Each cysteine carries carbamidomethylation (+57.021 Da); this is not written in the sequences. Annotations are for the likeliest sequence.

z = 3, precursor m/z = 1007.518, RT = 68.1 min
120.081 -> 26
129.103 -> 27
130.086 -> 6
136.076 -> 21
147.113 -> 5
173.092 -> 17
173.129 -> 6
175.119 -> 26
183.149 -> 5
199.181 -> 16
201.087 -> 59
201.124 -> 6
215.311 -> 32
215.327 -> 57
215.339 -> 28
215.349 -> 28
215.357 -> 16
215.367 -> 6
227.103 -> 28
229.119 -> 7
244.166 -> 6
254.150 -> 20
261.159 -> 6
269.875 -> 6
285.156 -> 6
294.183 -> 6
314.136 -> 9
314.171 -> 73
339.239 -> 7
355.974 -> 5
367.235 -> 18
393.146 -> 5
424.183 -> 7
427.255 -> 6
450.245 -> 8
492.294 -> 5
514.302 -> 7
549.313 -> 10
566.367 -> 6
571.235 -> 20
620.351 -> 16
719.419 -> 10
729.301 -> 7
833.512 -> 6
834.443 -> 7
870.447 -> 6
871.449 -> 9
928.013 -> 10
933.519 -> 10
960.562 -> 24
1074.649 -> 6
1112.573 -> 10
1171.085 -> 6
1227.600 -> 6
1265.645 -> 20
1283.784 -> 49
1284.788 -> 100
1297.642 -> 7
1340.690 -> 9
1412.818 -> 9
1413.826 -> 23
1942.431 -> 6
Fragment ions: [(175.12, "y1 +R"), (549.31, "y4 +FLN"), (870.45, "y7 +SFS"), (1112.57, "y9 +IE"), (1227.60, "y10 +D"), (1340.69, "y11 +L"), (1171.09, "y19^2"), (1297.64, "y22^2 +PGV"), (201.09, "b2 +AE"), (314.17, "b3 +I"), (427.26, "b4 +I"), (1265.65, "y22-CH4SO^2"), (173.09, "a2"), (254.15, "internal-PGV"), (367.24, "internal-IPGV"), (514.30, "internal-PGVLF"), (120.08, "imm F")]
Top hit: AEIIPGVLFIDEVHM(+15.99)LDIESFSFLNR (90%)
Modified residues: oxidation on M15 | Backbone bonds with an ion: 10 of 25 | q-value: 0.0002 | From protein: RuvB-like 2 (RUVBL2, Q9Y230) | Measured neutral mass: 3019.532 Da
Probable co-eluting peptide: ASPESQEPLIQLVQAFVR/2 at m/z 1006.55, with y4 492.29, y5 620.35, y6 719.42, b7 729.30, y8 960.56, y11 1283.78, y12 1412.82

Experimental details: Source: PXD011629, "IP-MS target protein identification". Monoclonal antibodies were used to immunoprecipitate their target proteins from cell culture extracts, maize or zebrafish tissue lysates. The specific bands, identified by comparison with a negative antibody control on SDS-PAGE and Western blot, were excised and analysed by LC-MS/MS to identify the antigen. Sample details: material: SDS-PAGE gel band of immunoprecipitate; treatment: immunoprecipitation with monoclonal antibody; extract: antibody pull-down, in-gel digest. The protease used was trypsin. Fragmentation was carried out by HCD.